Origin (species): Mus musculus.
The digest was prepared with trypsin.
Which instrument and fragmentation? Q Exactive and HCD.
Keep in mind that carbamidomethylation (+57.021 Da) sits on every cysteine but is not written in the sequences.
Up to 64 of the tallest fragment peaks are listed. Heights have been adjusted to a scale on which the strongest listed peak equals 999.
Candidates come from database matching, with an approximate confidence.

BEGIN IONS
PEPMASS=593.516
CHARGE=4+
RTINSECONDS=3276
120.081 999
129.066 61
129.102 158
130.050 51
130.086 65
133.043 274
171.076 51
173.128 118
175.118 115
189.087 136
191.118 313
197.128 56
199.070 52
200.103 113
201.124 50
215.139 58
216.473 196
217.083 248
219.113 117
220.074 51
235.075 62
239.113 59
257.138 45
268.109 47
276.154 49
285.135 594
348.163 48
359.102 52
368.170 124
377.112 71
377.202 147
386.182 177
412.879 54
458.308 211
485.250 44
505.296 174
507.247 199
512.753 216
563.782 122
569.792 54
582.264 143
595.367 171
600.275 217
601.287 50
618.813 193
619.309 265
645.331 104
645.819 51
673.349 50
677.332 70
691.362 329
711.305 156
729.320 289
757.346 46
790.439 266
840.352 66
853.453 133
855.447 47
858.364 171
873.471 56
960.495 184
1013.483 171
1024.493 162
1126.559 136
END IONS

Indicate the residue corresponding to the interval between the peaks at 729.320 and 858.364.
The match is glutamate (E): gap 129.044, residue mass 129.043.

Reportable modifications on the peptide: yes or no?
Yes, this peptide carries oxidation on M13.

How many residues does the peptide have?
The peptide is 20 residues long.

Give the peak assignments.
276.154 is y_2 | 377.202 is y_3 | 505.296 is y_4 | 691.362 is y_6 | 1024.493 is y_9 | 512.753 is y_9(2+) | 677.332 is y_12(2+) | 757.346 is y_13(2+) | 285.135 is b_2 | 386.182 is b_3 | 485.250 is b_4 | 600.275 is b_5 | 729.320 is b_6 | 858.364 is b_7 | 129.102 is y_1-H2O | 130.086 is y_1-NH3 | 673.349 is y_6-H2O | 873.471 is y_8-CH4SO | 960.495 is y_9-CH4SO | 645.331 is y_12-CH4SO(2+) | 368.170 is b_3-H2O | 582.264 is b_5-H2O | 711.305 is b_6-H2O | 840.352 is b_7-H2O | 257.138 is a_2 | 173.128 is int TV-CO | 189.087 is int SE-CO | 199.070 is int SE-H2O | 201.124 is int TV | 217.083 is int SE | 235.075 is int SM(ox) | 239.113 is int HT | 359.102 is int ECS-H2O | 377.112 is int ECS | 120.081 is imm. F | 133.043 is imm. C(cam)

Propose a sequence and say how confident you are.
FHTVDEECSELSM(ox)VADKTEK
Reliability: almost certain
Competing matches: none close

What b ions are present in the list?
b2, b3, b4, b5, b6 and b7.

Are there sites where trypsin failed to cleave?
1 skipped, after K17.